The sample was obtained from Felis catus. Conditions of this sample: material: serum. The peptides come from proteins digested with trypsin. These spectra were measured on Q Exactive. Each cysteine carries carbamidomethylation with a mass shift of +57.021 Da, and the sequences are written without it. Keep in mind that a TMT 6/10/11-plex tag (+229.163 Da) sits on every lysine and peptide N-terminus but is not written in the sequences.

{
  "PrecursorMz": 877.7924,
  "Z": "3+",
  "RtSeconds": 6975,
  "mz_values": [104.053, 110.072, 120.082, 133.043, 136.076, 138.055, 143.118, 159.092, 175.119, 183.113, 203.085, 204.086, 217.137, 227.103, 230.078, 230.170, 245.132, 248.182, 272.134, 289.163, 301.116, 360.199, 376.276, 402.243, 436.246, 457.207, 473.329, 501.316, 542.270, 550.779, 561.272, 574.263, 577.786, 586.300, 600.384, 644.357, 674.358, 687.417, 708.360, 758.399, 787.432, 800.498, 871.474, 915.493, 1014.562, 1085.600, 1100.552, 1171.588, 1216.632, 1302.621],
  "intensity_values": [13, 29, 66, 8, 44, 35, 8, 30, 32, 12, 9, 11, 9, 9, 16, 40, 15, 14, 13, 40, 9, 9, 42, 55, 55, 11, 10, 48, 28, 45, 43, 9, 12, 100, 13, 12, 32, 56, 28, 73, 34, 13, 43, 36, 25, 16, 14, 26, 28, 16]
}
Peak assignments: 175.12 = y(1)+ +R; 289.16 = y(2)+ +N; 360.20 = y(3)+ +A; 561.27 = y(5)+ +SN; 674.36 = y(6)+ +L; 787.43 = y(7)+ +L; 915.49 = y(8)+ +Q; 1014.56 = y(9)+ +V; 1085.60 = y(10)+ +A; 1216.63 = y(11)+ +M; 644.36 = b(5)+; 758.40 = b(6)+ +N; 871.47 = b(7)+ +I; 1100.55 = b(9)+ +ND; 1171.59 = b(10)+ +A; 1302.62 = b(11)+ +M; 272.13 = y(2)-NH3+; 457.21 = y(4)-NH3+; 301.12 = internal NDA; 104.05 = immonium M; 230.17 = tag ion
ID: AQGGTNINDAMLMAVQLLSNANR
Probability correct: 0.99
Runners-up: none
PTMs: only the fixed ones | Elemental formula: C106[13C]4H188N33[15N]O36S2 | Calculated mass: 2630.3471 Da | Precursor error: +3.1 ppm | Intensity explained: 41% | Bond coverage: 16 of 22 | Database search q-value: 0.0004 | Protein: Inter-alpha-trypsin inhibitor heavy chain 4 (ITIH4, A0ABI7XZM6) | Location: 400-422 | Observed mass: 2630.355 Da | Order taken from the database: A1-T5, N8-D9, S19-N20